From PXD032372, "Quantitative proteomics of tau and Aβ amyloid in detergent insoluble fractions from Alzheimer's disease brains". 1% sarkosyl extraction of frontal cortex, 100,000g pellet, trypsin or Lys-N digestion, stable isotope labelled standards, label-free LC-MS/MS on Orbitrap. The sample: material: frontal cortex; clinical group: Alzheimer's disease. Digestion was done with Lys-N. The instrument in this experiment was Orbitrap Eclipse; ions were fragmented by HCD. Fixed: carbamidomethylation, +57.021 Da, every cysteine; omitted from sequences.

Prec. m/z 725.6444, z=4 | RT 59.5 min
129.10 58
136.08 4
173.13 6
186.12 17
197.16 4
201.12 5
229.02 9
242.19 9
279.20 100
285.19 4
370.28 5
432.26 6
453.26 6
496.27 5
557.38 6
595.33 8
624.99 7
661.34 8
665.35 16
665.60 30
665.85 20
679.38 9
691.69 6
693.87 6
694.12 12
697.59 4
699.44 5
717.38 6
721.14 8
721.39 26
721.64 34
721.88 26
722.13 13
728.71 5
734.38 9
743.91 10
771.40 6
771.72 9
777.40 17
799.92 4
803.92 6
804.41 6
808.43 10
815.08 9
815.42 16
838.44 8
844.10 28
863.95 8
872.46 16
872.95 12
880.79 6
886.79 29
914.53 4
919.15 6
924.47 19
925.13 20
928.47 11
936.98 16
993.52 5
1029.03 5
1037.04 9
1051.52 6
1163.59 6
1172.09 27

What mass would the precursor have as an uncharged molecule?
The expression (m/z − 1.00728) × 4 evaluates to 2898.548 Da.

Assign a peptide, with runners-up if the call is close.
KLKSIEQSIEQEEGLNRSSADLRIR
Confidence in the match: 99%
Lower-ranked matches: none close

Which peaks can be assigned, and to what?
y4	557.38
y4(2+)	279.20
y12(2+)	679.38
y12(3+)	453.26
y13(2+)	743.91
y13(3+)	496.27
y14(2+)	808.43
y15(2+)	872.46
y16(2+)	936.98
y16(3+)	624.99
y17(2+)	993.52
y18(2+)	1037.04
y18(3+)	691.69
y19(3+)	734.38
y20(3+)	777.40
y21(3+)	815.08
y22(3+)	844.10
y23(3+)	886.79
b2	242.19
b3	370.28
b6	699.44
b8	914.53
b21(2+)	1172.09
y14-NH3(2+)	799.92
y15-NH3(2+)	863.95
y16-NH3(2+)	928.47
b21-NH3(2+)	1163.59
parent-H2O(4+)	721.14
parent-NH3(4+)	721.39
int SI-CO	173.13
int SI	201.12
parent-NH3(4+) M+1	721.64
y21(3+) M+1	815.42